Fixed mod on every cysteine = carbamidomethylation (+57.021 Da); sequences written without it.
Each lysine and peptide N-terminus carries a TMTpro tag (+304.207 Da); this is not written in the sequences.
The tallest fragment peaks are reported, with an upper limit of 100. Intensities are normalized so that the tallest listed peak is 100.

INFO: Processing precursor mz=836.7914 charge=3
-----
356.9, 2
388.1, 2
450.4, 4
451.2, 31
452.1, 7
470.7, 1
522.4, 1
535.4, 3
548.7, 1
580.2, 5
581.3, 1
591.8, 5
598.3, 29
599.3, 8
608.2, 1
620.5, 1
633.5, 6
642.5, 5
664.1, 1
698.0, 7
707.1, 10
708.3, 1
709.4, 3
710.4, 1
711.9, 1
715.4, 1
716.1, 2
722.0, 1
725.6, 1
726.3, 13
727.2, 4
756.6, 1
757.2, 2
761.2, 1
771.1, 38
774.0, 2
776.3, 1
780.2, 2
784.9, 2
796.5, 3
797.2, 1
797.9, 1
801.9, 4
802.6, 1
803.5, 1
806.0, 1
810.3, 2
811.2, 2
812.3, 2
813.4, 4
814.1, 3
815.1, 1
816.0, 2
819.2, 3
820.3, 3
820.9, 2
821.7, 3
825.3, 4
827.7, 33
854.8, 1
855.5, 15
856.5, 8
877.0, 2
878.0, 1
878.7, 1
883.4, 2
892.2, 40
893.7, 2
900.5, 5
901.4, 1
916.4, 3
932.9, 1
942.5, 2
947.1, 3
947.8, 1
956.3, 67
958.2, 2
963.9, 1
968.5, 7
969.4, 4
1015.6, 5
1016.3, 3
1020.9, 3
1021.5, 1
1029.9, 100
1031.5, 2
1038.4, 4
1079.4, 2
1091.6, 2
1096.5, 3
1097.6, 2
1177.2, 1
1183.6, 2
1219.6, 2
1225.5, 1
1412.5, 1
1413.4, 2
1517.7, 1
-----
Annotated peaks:
m/z 451.2: y1
m/z 598.3: y2
m/z 726.3: y3
m/z 855.5: y4
m/z 968.5: y5
m/z 1096.5: y6
m/z 535.4: b7^2
m/z 591.8: b8^2
m/z 642.5: b9^2
m/z 707.1: b10^2
m/z 771.1: b11^2
m/z 827.7: b12^2
m/z 892.2: b13^2
m/z 956.3: b14^2
m/z 1029.9: b15^2
m/z 709.4: y3-17
m/z 1079.4: y6-17
m/z 452.1: y1 13C
m/z 599.3: y2 13C
m/z 710.4: y3-17 13C
m/z 727.2: y3 13C
m/z 856.5: y4 13C
m/z 969.4: y5 13C
m/z 1097.6: y6 13C
Candidate peptides:
- HAQAVEELTEQLEQFK [99%]
Molecular formula: C99[13C]14H180N24[15N]4O35; Precursor error: +0.3 ppm; Matched intensity: 74%; Cleavages seen: 9 of 15; Measured neutral mass: 2507.352 Da; Order not shown by the fragments: H1-E7

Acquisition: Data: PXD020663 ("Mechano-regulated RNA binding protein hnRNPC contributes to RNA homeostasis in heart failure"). Organism of origin: Homo sapiens. Proteins were proteolysed with trypsin. Mass spectrometer: Orbitrap Fusion Lumos. Fragmentation method: CID. Fragment masses are of low resolution, good to about 0.5 m/z.